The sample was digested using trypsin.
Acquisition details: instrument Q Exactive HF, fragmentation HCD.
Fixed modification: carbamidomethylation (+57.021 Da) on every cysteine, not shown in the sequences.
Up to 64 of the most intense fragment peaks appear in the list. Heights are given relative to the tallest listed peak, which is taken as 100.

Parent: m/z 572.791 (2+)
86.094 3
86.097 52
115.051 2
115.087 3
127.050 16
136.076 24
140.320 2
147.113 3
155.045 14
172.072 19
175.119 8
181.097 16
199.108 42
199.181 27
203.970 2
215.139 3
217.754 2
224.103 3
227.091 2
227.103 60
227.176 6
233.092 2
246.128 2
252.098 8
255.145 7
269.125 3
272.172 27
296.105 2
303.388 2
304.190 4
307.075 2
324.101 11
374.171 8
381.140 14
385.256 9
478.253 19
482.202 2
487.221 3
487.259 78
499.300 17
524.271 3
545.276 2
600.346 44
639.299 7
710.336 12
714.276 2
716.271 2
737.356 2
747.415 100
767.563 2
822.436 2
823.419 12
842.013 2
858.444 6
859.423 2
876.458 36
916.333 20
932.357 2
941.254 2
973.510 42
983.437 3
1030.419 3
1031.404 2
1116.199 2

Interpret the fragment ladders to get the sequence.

The precursor ion at m/z 572.791 carries charge 2+, so its neutral mass is 1143.567 Da.

Beginning at water plus a proton (19.018), read the y ions from the C-terminus:
y1 175.119: +156.101 = R
y2 272.172: +97.053 = P
y3 385.256: +113.084 = L/I
y4 499.300: +114.044 = N
y5 600.346: +101.046 = T
y6 747.415: +147.069 = F
y7 876.458: +129.043 = E
y8 973.510: +97.052 = P
Between the last y ion and the whole peptide (MH+): 171.06 = a gap that may be G + N (this step gives no order)

b ladder from the N-terminus, baseline proton = 1.007:
b2 172.072: +171.065 = a gap that may be G + N (this step gives no order)
b3 269.125: +97.053 = P

Result: (171.065 Da)PEFTNLPR, incomplete where a mass is shown. Read L as L or I.

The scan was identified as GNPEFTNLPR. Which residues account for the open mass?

The gap of 171.065 is GN, calculated 171.064.
Calculated mass 1143.567 Da; observed 1143.567 Da.

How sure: very strong
Labelled peaks:
* 747.415 = y6
* 487.259 = y8²⁺
* 227.103 = int PE
* 86.097 = immonium L/I
* 600.346 = y5
* 199.108 = int PE-CO
* 973.510 = y8
* 876.458 = y7
* 272.172 = y2
* 478.253 = y8-H2O²⁺
* 172.072 = b2
* 499.300 = y4
* 155.045 = b2-NH3
* 381.140 = b4-NH3
* 385.256 = y3
* 374.171 = int PEF
* 252.098 = b3-NH3
* 175.119 = y1
* 255.145 = y2-NH3
* 858.444 = y7-H2O
* 269.125 = b3
* 859.423 = y7-NH3